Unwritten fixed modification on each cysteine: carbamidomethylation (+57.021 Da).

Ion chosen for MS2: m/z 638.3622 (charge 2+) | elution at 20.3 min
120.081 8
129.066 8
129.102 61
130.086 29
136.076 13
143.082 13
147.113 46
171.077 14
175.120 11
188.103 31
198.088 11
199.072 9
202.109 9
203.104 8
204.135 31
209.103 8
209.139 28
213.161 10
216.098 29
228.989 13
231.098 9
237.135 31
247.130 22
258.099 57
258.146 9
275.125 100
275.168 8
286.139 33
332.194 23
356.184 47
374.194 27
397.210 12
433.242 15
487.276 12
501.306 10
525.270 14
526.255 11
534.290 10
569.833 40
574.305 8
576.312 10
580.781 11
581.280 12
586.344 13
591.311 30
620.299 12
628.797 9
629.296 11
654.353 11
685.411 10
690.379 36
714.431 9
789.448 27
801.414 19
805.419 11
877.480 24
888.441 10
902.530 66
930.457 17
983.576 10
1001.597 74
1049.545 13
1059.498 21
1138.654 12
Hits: {"HHVLVVGTTGAGK": 0.99}
PTMs: none; Molecular formula: C56H94N18O16; Monoisotopic mass: 1274.7095 Da; Matched intensity: 62%; Backbone bonds with an ion: 12 of 12; Neutral mass: 1274.710 Da
Fragment annotation: 129.07 is internal GA | 129.10 is y1-H2O+ | 130.09 is y1-NH3+ | 147.11 is y1+ | 203.10 is internal TT | 204.14 is y2+ | 209.14 is internal HV-CO | 213.16 is internal VL | 237.14 is internal HV | 247.13 is a2+ | 258.15 is y3-NH3+ | 275.13 is b2+ | 275.17 is y3+ | 332.19 is y4+ | 356.18 is b3-H2O+ | 374.19 is b3+ | 433.24 is y5+ | 487.28 is b4+ | 501.31 is y11++ | 534.29 is y6+ | 569.83 is y12++ | 586.34 is b5+ | 591.31 is y7+ | 685.41 is b6+ | 690.38 is y8+ | 789.45 is y9+ | 902.53 is y10+ | 983.58 is y11-H2O+ | 1001.60 is y11+ | 1138.65 is y12+

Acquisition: The proteins were cleaved with trypsin. Data were collected with HCD fragmentation on Orbitrap Exploris 480.